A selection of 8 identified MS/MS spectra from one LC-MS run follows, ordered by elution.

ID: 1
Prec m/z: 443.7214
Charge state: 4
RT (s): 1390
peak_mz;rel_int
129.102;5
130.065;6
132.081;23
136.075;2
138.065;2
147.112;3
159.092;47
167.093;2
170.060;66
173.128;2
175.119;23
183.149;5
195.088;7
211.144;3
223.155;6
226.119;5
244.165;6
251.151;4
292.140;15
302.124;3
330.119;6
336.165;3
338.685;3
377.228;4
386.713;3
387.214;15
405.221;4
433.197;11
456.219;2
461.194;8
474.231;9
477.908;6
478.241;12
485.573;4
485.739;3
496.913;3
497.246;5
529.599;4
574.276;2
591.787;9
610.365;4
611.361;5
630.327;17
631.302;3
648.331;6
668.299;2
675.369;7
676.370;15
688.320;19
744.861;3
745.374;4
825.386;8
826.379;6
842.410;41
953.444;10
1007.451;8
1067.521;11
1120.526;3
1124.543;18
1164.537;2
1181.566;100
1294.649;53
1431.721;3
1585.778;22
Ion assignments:
ion	m/z
y1	175.119
y4	474.231
y5	630.327
y7	842.410
y8 2+	485.739
y9	1067.521
y10	1124.543
y11	1181.566
y12	1294.649
y13	1431.721
y13 3+	477.908
y14 2+	744.861
y14 3+	496.913
y15	1585.778
b6	648.331
y4-H2O	456.219
y7-NH3	825.386
y8-NH3	953.444
y11-NH3	1164.537
internal-GH-CO	167.093
internal-GH	195.088
internal-HL-CO	223.155
internal-PQ	226.119
internal-HL	251.151
internal-PGH	292.140
internal-PGHL	405.221
internal-QPDR	497.246
internal-PDRPSD	668.299
Imm-W	159.092
Match: WPGHLGGPQPDRPSDR, probability 0.99
Formula: C77H114N26O23
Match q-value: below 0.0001
Source protein: D-isomer specific 2-hydroxyacid dehydrogenase NAD-binding domain-containing protein (SMACR_09303, A0A8S8ZUD4)
Protein's organism: Sordaria macrospora
Precursor neutral mass: 1770.856 Da
Order not shown by the fragments: P10-D11, P13-D15

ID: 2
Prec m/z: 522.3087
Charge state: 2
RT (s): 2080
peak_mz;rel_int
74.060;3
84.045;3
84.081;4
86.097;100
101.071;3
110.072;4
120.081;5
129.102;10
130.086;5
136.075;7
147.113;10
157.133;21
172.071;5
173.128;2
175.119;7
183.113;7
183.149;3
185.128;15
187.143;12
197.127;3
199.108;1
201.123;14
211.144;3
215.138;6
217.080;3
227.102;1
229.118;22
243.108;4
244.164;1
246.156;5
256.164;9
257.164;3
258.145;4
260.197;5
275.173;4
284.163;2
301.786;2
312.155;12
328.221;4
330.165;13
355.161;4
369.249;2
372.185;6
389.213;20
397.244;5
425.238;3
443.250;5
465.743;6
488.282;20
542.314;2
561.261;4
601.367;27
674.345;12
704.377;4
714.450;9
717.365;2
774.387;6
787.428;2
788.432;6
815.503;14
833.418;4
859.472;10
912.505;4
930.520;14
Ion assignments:
ion	m/z
y1	147.113
y2	275.173
y3	389.213
y4	488.282
y5	601.367
y6	714.450
y7	815.503
y8	930.520
b2	229.118
b3	330.165
b4	443.250
y1-H2O	129.102
y1-NH3	130.086
y2-NH3	258.145
y3-NH3	372.185
y8-H2O	912.505
b3-H2O	312.155
b4-H2O	425.238
a2	201.123
internal-TL-CO	187.143
internal-TL-H2O	197.127
internal-TL	215.138
internal-DT	217.080
internal-NQ	243.108
internal-TLL	328.221
Imm-T	74.060
Imm-Q-NH3	84.045
Imm-K-NH3	84.081
Imm-L/I	86.097
Imm-Q	101.071
Match: IDTLLVNQK, probability 0.99
Formula: C46H82N12O15
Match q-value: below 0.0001
Source protein: N-acetyltransferase domain-containing protein (SMACR_01004, A0A8S8ZUY0)
Protein's organism: Sordaria macrospora
Precursor neutral mass: 1042.603 Da
Order not shown by the fragments: none
Probably co-isolated: ALAIIEQER (2+, m/z 521.80): y1 175.119, b2 185.128, b3 256.164, b4 369.249, y4 561.261, y5 674.345, y6 787.428

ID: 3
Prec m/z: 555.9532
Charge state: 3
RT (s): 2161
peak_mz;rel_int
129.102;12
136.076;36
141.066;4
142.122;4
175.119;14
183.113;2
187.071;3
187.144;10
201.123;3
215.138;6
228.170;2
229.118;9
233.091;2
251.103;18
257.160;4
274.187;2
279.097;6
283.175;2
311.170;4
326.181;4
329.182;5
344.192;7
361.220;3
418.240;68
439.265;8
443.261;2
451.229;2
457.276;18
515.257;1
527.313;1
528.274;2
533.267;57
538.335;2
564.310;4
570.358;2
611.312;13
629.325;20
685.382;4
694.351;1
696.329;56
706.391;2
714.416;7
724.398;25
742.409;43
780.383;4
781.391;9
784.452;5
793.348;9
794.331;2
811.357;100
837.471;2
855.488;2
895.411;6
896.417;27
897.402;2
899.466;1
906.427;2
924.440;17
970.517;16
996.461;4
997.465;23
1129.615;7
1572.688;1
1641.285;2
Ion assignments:
ion	m/z
y1	175.119
y2	274.187
y3	361.220
y4	418.240
y5	533.267
y6	696.329
y7	811.357
y8	924.440
b2	187.071
b6	528.274
b7	629.325
b8	742.409
b9	855.488
b10	970.517
y2-NH3	257.160
y3-NH3	344.192
y5-H2O	515.257
y7-H2O	793.348
y7-NH3	794.331
y8-H2O	906.427
b7-H2O	611.312
b8-H2O	724.398
a8	714.416
internal-ID-CO	201.123
internal-VK	228.170
internal-ID	229.118
internal-DY-CO	251.103
internal-DY	279.097
internal-GGTI	329.182
Imm-Y	136.076
Match: ADVKGGTIIDYDGSVR, probability 0.99
Formula: C71H116N20O26
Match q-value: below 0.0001
Source protein: UTP--glucose-1-phosphate uridylyltransferase (SMACR_04810, A0A8S8ZWD4)
Protein's organism: Sordaria macrospora
Precursor neutral mass: 1664.838 Da
Order not shown by the fragments: A1-D2, V3-G6
Probably co-isolated: ITDSEIFER (2+, m/z 555.28): b2 215.138, y3 451.229, y4 564.310, y6 780.383, y7 895.411, y8 996.461

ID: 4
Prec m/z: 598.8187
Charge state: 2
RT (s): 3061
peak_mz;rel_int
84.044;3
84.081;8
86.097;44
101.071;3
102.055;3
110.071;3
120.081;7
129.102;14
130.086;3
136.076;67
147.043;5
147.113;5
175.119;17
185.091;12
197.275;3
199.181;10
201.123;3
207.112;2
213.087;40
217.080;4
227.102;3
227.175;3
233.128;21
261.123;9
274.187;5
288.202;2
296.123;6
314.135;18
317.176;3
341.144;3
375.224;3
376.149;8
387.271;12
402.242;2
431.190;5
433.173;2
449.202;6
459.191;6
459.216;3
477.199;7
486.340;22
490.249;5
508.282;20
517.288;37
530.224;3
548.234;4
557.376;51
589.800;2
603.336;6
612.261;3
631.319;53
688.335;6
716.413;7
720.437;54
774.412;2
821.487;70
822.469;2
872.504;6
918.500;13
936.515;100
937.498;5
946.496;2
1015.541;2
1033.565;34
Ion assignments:
ion	m/z
y1	175.119
y2	274.187
y3	387.271
y4	486.340
y5	557.376
y6	720.437
y7	821.487
y8	936.515
y9	1033.565
y9 2+	517.288
b2	261.123
b3	376.149
b4	477.199
y7-H2O 2+	402.242
y8-H2O	918.500
y9-H2O 2+	508.282
b4-H2O	459.191
a2	233.128
a4	449.202
internal-PD-CO	185.091
internal-PD	213.087
internal-DT	217.080
internal-PDT-H2O	296.123
internal-PDT	314.135
internal-PDTYA	548.234
Imm-L/I	86.097
Imm-Y	136.076
Match: YPDTYAVLVR, probability 0.99
Formula: C56H85N13O16
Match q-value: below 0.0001
Source protein: Methylthioribulose-1-phosphate dehydratase (MDE1, A0A8S8ZZ09)
Protein's organism: Sordaria macrospora
Precursor neutral mass: 1195.623 Da
Order not shown by the fragments: none
Probably co-isolated: IIKPDQPEGVLIDVEK (3+, m/z 598.34): y1 147.113, b2 227.175, y3 375.224, y4 490.249, y5 603.336, y6 716.413, y8 872.504

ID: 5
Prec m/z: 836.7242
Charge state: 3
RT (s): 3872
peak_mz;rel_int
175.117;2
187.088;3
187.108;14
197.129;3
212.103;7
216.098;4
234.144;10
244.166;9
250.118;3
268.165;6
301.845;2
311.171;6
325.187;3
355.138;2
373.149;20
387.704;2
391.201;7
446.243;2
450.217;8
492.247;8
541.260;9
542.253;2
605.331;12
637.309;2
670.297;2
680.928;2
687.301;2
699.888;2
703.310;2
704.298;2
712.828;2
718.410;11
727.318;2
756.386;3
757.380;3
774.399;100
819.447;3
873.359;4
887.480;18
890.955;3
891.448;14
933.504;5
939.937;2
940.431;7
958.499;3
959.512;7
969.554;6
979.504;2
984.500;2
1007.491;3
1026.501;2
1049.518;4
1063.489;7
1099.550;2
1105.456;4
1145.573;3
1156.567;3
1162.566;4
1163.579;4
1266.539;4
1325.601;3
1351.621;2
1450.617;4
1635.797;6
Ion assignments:
ion	m/z
y2	244.166
y3	391.201
y4	492.247
y5	605.331
y6	718.410
y8	933.504
y10	1162.566
y14	1635.797
b3	373.149
b6	687.301
b8	873.359
b3-H2O	355.138
internal-PVN	311.171
y10 isotope	1163.579
Match: ADWVSQGEPVNYNDNTLLTM[+15.9949]PK, probability 0.90
Formula: C109H166N28O38S
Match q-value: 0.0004
Source protein: Crh-like protein (SMACR_02041, A0A8S8ZWP6)
Protein's organism: Sordaria macrospora
Precursor neutral mass: 2507.151 Da
Order not shown by the fragments: A1-W3, V4-Q6, G7-E8, P9-Y12, N13-D14, N15-T16, P21-K22

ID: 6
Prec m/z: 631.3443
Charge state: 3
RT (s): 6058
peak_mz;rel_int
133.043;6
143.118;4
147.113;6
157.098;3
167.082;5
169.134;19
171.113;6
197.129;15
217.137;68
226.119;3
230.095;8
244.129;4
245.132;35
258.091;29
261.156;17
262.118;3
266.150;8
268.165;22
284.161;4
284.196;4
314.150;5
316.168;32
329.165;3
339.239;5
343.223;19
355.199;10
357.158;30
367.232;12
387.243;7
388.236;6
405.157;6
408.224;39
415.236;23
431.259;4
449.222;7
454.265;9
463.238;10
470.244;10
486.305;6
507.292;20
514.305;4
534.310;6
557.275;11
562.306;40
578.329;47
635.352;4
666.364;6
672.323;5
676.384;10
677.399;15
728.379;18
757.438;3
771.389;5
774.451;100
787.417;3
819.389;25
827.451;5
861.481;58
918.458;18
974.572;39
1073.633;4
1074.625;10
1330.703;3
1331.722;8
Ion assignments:
ion	m/z
y1	147.113
y2	261.156
y3	408.224
y4	507.292
y5	578.329
y6	677.399
y7	774.451
y8	861.481
y9	974.572
y10	1073.633
b2	245.132
b3	316.168
b4	415.236
b5	562.306
b7	819.389
b8	918.458
y2-NH3	244.129
a2	217.137
a4	387.243
a5	534.310
internal-AV-CO	143.118
internal-PV-CO	169.134
internal-AV	171.113
internal-PV	197.129
internal-PC[+57.0215]-CO	230.095
internal-PC[+57.0215]	258.091
internal-FN	262.118
internal-SPV-H2O	266.150
internal-PVA	268.165
internal-SPV	284.161
internal-LAV	284.196
internal-SPVA	355.199
internal-PC[+57.0215]V	357.158
internal-PVAV	367.232
internal-FPC[+57.0215]	405.157
internal-PC[+57.0215]VL	470.244
internal-PVAVF	514.305
internal-PC[+57.0215]VLS	557.275
Imm-C(cam)	133.043
Match: MLAVFPC[+57.0215]VLSPVAVFNK, probability 0.99
Formula: C89H142N20O21S2
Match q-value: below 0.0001
Source protein: Eukaryotic translation initiation factor 5B (SMACR_01718, A0A8S9A5E6)
Protein's organism: Sordaria macrospora
Precursor neutral mass: 1891.011 Da
Order not shown by the fragments: M1-L2, P6-C7

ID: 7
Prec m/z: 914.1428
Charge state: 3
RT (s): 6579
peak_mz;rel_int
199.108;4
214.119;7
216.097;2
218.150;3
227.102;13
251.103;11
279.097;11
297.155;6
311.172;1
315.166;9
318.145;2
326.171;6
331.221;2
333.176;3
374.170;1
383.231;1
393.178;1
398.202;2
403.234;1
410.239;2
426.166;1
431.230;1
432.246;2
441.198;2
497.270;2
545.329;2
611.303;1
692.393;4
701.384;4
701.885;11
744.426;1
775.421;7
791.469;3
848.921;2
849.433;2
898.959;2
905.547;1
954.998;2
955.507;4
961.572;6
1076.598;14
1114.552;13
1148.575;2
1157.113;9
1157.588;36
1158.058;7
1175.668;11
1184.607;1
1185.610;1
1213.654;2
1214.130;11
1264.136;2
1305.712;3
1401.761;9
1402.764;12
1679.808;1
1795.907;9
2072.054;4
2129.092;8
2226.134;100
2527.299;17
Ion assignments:
ion	m/z
y2	331.221
y6	775.421
y15 2+	848.921
y16	1795.907
y17 2+	954.998
y18	2072.054
y19	2129.092
y20	2226.134
y22 2+	1213.654
y23	2527.299
y23 2+	1264.136
b2	214.119
b3	315.166
y15-NH3	1679.808
y21-NH3 2+	1148.575
b3-H2O	297.155
b4-H2O	410.239
b5-H2O	497.270
internal-PE-CO	199.108
internal-NT	216.097
internal-PE	227.102
internal-PGY	318.145
internal-FPE	374.170
internal-PGYI	431.230
Match: VNTLSPGYIVTAMTAGLFEAFPERR, probability 0.90
Formula: C124H194N32O36S
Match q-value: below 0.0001
Source protein: Uncharacterized protein (SMACR_04992, A0A8S8ZZE8)
Protein's organism: Sordaria macrospora
Precursor neutral mass: 2739.407 Da
Order not shown by the fragments: V1-N2, L4-S5, T11-E19, A20-E23

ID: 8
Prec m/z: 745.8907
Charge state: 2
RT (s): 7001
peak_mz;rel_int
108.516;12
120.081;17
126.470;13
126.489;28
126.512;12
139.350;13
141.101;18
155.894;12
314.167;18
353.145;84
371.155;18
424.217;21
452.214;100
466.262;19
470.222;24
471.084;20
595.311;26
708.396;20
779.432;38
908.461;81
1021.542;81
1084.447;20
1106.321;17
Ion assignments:
ion	m/z
y4	466.262
y5	595.311
y6	708.396
y7	779.432
y8	908.461
y9	1021.542
b4	371.155
b5	470.222
b4-H2O	353.145
b5-H2O	452.214
internal-LEA	314.167
Imm-F	120.081
Match: [-17.0265]-QTASVLEAIEATFK, probability 0.99
Formula: C67H107N15O23
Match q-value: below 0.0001
Source protein: Ribosomal RNA-processing protein 12 (SMACR_02396, A0A8S8ZD14)
Protein's organism: Sordaria macrospora
Precursor neutral mass: 1489.767 Da
Order not shown by the fragments: Q1-S4, A11-K14

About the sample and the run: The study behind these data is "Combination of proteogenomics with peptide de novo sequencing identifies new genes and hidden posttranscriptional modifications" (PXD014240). The sample is from Sordaria macrospora. Sample conditions: strain: R19027 (wild type); genotype: wild type; genome: PRJNA391581; material: mycelium; time: 7 days; medium: BMM liquid medium; method: trypsin digestion, pH 8. The digesting enzyme was trypsin.